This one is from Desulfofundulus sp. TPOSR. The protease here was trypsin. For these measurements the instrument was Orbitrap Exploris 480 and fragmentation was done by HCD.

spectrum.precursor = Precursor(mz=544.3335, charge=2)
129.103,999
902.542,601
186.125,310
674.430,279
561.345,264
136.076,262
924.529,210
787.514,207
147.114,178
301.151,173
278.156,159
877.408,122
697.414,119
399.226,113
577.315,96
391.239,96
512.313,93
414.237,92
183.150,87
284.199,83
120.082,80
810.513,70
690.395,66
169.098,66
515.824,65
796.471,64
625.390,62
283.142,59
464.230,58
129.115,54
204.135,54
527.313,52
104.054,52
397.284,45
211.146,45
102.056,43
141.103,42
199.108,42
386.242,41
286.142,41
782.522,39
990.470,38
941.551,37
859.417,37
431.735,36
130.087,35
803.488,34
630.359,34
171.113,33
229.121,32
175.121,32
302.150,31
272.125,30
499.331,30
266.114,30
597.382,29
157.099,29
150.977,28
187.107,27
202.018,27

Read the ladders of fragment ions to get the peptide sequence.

The 2+ precursor ion, m/z 544.3335, has neutral mass 1086.652 Da.

Reading from the C-terminal end, the y series starts at water plus a proton (19.018):
y1 147.114: +128.096 = K
y2 278.156: +131.042 = M
y3 391.239: +113.083 = L/I
y5 561.345: +170.106 = tentatively A + V, or G + L/I, order unknown
y6 674.430: +113.085 = L/I
y7 787.514: +113.084 = L/I
y8 902.542: +115.028 = D
From: last y ion; to: whole peptide (MH+); difference: 185.12 = tentatively G + K, order unknown

Series: b; read from: N-terminus; start: a proton (1.007):
b2 186.125: +185.118 = tentatively G + K, order unknown
b3 301.151: +115.026 = D
b4 414.237: +113.086 = L/I
b? 810.513: +396.276 = a gap, left open
b? 941.551: +131.038 = M
MH+ less water exceeds the last b ion by 128.10, corresponding to K

From these steps alone: [gap 185.118]DLL[gap 170.106]LMK. L = Leu or Ile.

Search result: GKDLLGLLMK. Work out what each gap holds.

GK accounts for the 185.118 gap (calc. 185.116).
GL accounts for the 170.106 gap (calc. 170.106).
The peptide's calculated mass is 1086.647 Da.

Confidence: almost certain
Peak annotations:
  129.103 y1-H2O
  902.542 y8
  186.125 b2
  674.430 y6
  561.345 y5
  924.529 b9-NH3
  787.514 y7
  147.114 y1
  301.151 b3
  278.156 y2
  399.226 internal-DLLG
  391.239 y3
  414.237 b4
  284.199 internal-LLG
  810.513 b8
  169.098 b2-NH3
  515.824 y9^2
  283.142 b3-H2O
  104.054 imm(M)
  397.284 internal-LLGL
  386.242 a4
  782.522 a8
  941.551 b9
  130.087 y1-NH3
  171.113 internal-LG
  229.121 internal-DL